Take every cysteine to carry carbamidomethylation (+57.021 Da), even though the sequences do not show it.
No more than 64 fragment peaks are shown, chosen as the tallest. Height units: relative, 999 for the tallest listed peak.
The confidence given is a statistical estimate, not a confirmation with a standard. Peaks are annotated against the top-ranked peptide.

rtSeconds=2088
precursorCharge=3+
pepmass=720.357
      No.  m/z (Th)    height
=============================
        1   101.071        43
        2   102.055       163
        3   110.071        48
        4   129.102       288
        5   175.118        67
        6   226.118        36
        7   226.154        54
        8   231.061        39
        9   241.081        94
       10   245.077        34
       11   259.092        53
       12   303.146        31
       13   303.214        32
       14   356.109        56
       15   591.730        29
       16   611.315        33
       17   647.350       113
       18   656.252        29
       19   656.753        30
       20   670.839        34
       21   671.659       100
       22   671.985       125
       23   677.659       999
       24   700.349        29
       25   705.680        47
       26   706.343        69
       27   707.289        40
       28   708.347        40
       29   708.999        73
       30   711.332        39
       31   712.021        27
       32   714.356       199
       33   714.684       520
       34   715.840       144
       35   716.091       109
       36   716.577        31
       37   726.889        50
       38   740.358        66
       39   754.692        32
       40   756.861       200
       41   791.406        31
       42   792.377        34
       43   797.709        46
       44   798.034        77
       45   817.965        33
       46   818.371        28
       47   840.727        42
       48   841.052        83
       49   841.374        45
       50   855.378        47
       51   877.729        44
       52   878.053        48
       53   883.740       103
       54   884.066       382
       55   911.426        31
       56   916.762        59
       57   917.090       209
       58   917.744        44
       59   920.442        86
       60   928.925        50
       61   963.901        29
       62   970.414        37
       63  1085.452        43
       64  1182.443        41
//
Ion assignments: 303.214 (y2 +RK), 647.350 (y6), 726.889 (y13^2), 791.406 (y14^2 +E), 920.442 (y16^2 +EE), 707.289 (b5), 670.839 (b10^2), 756.861 (b12^2 +GD), 928.925 (b16^2), 129.102 (y1-H2O), 303.146 (b2-NH3), 714.356 (prec-H2O^3), 714.684 (prec-NH3^3), 102.055 (Imm-E), 110.071 (Imm-H)
Top hit: YREEELHNLRGDGTGERK [highly likely, 90%]
PTMs: none
Calculated monoisotopic mass: 2158.0515 Da
Intensity explained: 32%
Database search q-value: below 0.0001

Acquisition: Experimental condition: material: tempeh; extract: SDS lysate, S-Trap tryptic peptides. Protease for the digest: trypsin. Spectra were recorded on Orbitrap Exploris 480 using HCD fragmentation.